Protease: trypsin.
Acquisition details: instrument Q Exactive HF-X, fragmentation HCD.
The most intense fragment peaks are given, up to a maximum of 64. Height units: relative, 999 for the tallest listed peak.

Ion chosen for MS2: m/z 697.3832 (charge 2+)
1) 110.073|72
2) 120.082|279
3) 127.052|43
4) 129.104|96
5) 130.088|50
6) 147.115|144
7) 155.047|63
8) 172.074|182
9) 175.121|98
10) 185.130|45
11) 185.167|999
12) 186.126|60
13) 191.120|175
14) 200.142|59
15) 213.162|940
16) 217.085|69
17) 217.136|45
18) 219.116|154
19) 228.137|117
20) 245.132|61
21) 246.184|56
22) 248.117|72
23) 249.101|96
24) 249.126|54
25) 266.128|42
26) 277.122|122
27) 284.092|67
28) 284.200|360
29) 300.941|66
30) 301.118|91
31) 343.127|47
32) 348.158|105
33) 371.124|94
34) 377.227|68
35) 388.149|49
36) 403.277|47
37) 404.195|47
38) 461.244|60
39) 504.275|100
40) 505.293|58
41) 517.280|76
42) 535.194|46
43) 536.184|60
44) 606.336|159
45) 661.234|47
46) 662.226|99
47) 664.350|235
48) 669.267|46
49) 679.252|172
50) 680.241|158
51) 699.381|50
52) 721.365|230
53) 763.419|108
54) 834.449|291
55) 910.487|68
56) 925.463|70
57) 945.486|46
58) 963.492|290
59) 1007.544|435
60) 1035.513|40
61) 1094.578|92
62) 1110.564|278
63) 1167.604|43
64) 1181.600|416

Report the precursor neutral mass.
1392.752 Da [(m/z − 1.00728) × 2].

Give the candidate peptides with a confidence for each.
1. VLAFEIDTQMVK - firm

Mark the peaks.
{"185.17": "a2+", "213.16": "b2+", "1181.60": "y10+", "284.20": "b3+", "834.45": "y7+", "963.49": "y8+", "120.08": "imm. F", "1110.56": "y9+", "721.37": "y6+", "191.12": "internal AF-CO", "606.34": "y5+", "219.12": "internal AF", "147.12": "y1+", "277.12": "internal FE", "348.16": "internal AFE", "129.10": "y1-H2O+", "217.09": "internal DT", "377.23": "y3+", "461.24": "internal LAFE", "246.18": "y2+", "249.13": "internal FE-CO", "130.09": "y1-NH3+", "945.49": "y8-H2O+", "185.13": "internal LA"}
Another precursor seems to contribute: GNESPFVFLNDR, charge 2, m/z 697.85; its peaks: b2+ 172.07, y1+ 175.12, b3+ 301.12, b4+ 388.15, y3+ 404.20, y4+ 517.28, y5+ 664.35, y6+ 763.42, y7+ 910.49, y8+ 1007.54, y9+ 1094.58